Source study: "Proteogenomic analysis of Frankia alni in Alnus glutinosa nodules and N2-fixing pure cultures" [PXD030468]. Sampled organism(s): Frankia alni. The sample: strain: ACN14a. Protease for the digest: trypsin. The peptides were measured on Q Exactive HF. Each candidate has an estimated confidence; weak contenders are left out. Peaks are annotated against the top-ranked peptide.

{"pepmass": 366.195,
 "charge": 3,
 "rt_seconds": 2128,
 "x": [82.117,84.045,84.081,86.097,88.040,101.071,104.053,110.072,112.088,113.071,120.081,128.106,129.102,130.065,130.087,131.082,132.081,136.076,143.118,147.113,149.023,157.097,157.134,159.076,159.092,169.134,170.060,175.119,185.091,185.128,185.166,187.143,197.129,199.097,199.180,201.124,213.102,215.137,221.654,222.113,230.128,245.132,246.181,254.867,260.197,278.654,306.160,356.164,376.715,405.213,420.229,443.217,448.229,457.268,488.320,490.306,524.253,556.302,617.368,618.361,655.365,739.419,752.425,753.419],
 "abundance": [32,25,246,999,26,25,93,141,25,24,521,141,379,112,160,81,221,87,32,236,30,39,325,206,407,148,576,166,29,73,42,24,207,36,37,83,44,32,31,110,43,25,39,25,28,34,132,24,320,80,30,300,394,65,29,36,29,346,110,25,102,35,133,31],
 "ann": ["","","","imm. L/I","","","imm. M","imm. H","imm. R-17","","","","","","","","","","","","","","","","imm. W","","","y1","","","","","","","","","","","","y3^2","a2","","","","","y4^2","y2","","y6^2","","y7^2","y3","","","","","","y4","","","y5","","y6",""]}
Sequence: WASPVLHMR - 99%
Mods: none
Formula: C50H77N15O11S
Calculated monoisotopic mass: 1095.5648 Da
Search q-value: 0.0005
Protein match: Cytochrome P450 (FRAAL3377, Q0RKD7)
Position in protein: 295-303
Species: Frankia alni
Stretches of unproven order: W1-A2